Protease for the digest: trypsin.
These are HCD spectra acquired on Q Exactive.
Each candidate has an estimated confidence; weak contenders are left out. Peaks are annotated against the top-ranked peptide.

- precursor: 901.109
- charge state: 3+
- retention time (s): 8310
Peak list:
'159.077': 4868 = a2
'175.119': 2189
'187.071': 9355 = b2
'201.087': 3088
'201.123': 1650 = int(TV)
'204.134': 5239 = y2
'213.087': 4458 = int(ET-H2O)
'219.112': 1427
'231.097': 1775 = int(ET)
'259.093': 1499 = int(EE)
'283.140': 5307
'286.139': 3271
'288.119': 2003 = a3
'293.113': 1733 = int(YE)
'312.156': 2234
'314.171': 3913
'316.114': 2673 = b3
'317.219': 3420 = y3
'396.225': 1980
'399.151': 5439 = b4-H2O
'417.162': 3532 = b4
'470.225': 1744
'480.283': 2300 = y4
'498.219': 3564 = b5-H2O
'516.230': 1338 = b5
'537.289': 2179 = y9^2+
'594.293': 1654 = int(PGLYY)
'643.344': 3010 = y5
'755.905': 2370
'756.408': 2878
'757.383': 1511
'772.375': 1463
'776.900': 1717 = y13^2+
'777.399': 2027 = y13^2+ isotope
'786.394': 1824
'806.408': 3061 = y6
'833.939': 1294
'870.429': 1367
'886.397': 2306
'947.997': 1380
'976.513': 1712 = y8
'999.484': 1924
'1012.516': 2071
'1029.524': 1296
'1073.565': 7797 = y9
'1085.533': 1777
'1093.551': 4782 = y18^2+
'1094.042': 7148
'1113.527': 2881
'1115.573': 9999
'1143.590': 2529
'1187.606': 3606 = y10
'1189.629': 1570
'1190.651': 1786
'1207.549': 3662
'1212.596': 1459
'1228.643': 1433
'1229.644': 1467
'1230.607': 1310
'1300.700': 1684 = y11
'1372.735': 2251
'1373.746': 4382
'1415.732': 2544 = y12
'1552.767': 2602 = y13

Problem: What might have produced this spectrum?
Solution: GEETVYELDLHDINPGLYYYIGK [high]

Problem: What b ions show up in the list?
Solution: b2, b3, b4 and b5.

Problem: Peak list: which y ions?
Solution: y2, y3, y4, y5, y6, y8, y9, y10, y11, y12, y13 and y18.

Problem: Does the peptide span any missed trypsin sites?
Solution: No missed cleavages.

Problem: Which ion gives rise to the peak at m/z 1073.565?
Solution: m/z 1073.565 is labelled y9, which refers to the last 9 residues (PGLYYYIGK), charge 1+.